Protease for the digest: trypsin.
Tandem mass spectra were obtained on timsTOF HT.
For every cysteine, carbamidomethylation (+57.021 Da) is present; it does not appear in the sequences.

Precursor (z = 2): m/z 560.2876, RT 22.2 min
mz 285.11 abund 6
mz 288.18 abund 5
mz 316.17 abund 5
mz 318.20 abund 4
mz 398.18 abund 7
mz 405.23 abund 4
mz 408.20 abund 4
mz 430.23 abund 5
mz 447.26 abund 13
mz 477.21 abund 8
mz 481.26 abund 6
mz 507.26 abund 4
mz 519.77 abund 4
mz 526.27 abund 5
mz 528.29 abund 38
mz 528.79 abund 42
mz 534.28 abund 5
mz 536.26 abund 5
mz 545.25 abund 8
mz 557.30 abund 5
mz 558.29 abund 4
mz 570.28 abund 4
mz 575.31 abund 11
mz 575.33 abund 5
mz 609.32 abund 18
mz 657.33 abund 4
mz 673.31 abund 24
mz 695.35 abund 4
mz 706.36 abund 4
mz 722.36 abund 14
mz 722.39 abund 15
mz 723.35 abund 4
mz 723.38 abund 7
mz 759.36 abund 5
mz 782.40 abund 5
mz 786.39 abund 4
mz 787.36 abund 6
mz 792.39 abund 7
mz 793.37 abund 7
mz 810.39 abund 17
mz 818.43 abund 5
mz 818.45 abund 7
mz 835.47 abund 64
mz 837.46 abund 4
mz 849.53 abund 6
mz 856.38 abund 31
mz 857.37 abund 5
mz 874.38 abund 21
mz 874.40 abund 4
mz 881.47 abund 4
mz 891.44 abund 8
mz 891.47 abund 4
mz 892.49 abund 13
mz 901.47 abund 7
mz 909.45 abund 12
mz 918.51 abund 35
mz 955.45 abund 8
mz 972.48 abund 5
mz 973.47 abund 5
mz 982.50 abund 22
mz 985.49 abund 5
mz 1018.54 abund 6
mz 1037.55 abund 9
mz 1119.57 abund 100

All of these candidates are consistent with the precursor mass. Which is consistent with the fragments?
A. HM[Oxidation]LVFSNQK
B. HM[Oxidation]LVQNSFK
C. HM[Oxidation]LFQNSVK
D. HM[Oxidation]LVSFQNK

Candidate C, HM[Oxidation]LFQNSVK. Matching the b and y ions to the spectrum gives 6 for A, 6 for B, 12 for C and 6 for D.

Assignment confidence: 99%
Peak labels:
b2 285.11
b3 398.18
internal M[Oxidation]LF 408.20
y4-NH3 430.23
y4 447.26
internal FQNS 477.21
b4-CH4SO 481.26
precursor-CH4SO++ 528.29
precursor-CH4SO++ isotope 528.79
b4 545.25
y5-H2O 557.30
y5-NH3 558.29
y5 575.31
b5-CH4SO 609.32
b5 673.31
y6 722.39
a6 759.36
b6 787.36
b7-CH4SO 810.39
y7-NH3 818.45
y7 835.47
b7-H2O 856.38
b7-NH3 857.37
b7 874.38
y8-CH4SO 918.51
b8-H2O 955.45
b8 973.47
y8 982.50
precursor 1119.57